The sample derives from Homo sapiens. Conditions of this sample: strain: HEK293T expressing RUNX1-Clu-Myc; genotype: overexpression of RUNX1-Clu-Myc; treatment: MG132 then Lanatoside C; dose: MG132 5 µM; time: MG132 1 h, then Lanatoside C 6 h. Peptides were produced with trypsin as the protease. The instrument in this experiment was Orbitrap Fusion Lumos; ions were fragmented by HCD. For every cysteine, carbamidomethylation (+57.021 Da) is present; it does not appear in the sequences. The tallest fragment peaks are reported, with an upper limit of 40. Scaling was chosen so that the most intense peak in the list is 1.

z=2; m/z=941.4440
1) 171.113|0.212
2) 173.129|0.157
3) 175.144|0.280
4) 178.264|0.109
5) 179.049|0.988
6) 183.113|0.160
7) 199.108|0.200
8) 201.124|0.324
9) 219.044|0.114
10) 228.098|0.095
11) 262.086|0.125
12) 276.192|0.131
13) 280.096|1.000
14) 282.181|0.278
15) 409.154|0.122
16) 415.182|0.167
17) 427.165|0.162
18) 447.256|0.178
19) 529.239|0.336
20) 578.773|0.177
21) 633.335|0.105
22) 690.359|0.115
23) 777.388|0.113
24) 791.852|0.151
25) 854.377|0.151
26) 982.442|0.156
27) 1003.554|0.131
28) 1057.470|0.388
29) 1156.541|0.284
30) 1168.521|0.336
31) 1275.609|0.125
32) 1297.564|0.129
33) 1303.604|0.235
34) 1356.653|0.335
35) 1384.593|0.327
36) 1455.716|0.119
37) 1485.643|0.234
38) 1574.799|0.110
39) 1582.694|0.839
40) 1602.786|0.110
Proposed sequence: LSVPTSEWQRGDVFTC - 99%
PTMs: only the fixed ones
Chemical formula: C82H124N22O27S
Intensity explained: 70%
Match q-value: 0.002
Termini: one end was not made by the enzyme
Order not fixed by the main ion series: L1-S2, R10-D12
Assigned peaks:
  171.113 PT-CO internal
  173.129 a2
  179.049 y1
  183.113 b2-H2O
  199.108 PT internal
  201.124 b2
  262.086 y2-H2O
  280.096 y2
  282.181 b3-H2O
  409.154 y3-H2O
  415.182 PTSE internal
  427.165 y3
  791.852 y13^2
  854.377 y7
  982.442 y8
  1168.521 y9
  1297.564 y10
  1356.653 b12
  1384.593 y11
  1455.716 b13
  1485.643 y12
  1574.799 a14
  1582.694 y13
  1602.786 b14